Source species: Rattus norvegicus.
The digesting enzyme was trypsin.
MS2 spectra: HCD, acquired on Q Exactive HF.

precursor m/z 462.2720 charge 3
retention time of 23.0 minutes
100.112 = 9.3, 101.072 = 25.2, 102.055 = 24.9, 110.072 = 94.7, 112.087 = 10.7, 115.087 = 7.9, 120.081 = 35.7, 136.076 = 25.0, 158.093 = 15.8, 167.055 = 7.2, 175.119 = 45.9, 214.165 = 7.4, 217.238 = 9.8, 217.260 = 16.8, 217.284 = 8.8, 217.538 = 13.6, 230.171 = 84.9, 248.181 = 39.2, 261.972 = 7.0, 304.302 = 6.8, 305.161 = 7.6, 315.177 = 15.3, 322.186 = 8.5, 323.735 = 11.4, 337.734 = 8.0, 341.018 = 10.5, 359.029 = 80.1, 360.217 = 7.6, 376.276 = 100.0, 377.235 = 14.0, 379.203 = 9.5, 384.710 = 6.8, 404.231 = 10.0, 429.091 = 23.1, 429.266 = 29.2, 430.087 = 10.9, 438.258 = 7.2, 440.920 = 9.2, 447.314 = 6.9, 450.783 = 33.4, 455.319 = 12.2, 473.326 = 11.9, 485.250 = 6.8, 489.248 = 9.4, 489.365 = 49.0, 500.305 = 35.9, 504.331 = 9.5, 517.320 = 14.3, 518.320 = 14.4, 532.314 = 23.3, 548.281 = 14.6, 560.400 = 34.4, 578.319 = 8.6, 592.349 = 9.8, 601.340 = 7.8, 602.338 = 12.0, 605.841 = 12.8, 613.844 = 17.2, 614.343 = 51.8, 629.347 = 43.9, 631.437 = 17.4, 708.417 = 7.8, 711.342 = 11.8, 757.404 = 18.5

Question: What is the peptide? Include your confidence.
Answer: [+229.1629]-SK[+229.1629]PEYFR
Confidence: 90%

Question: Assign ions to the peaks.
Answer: 175.12 -> y1, 322.19 -> y2, 485.25 -> y3, 711.34 -> y5, 337.73 -> b2++, 450.78 -> b4++, 532.31 -> b5++, 605.84 -> b6++, 158.09 -> y1-NH3, 305.16 -> y2-NH3, 102.06 -> immonium E, 112.09 -> immonium R-NH3, 120.08 -> immonium F, 136.08 -> immonium Y, 230.17 -> tag ion